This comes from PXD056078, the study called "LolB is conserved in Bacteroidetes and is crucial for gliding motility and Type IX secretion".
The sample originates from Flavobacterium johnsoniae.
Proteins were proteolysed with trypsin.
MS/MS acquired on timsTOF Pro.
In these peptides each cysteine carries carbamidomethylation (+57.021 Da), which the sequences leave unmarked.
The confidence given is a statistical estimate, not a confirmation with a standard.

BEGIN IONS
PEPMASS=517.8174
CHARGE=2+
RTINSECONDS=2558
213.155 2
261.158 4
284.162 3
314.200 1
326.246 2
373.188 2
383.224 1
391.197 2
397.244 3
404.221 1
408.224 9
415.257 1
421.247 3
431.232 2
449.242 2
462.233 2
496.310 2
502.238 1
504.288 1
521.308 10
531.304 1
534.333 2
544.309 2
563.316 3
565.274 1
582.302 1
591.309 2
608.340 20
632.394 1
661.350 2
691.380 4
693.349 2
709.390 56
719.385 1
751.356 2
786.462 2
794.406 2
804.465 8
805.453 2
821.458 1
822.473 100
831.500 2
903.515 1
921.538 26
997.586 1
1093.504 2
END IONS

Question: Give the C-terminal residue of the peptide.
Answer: Lysine [K].

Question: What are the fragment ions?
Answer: [(261.158, "y2 +NK"), (408.224, "y3 +F"), (521.308, "y4 +L"), (608.340, "y5 +S"), (709.390, "y6 +T"), (822.473, "y7 +I"), (921.538, "y8 +V"), (326.246, "b3 +IVI"), (391.197, "y3-NH3"), (504.288, "y4-NH3"), (591.309, "y5-NH3"), (691.380, "y6-H2O"), (804.465, "y7-H2O"), (805.453, "y7-NH3"), (496.310, "b5-H2O"), (415.257, "int(ITSL)"), (449.242, "int(TSLF)"), (462.233, "int(SLFN)")]

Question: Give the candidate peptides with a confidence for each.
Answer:
1. IVITSLFNK, almost certain

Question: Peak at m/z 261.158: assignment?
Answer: m/z 261.158 is labelled y2, which refers to the last 2 residues (NK), charge 1+.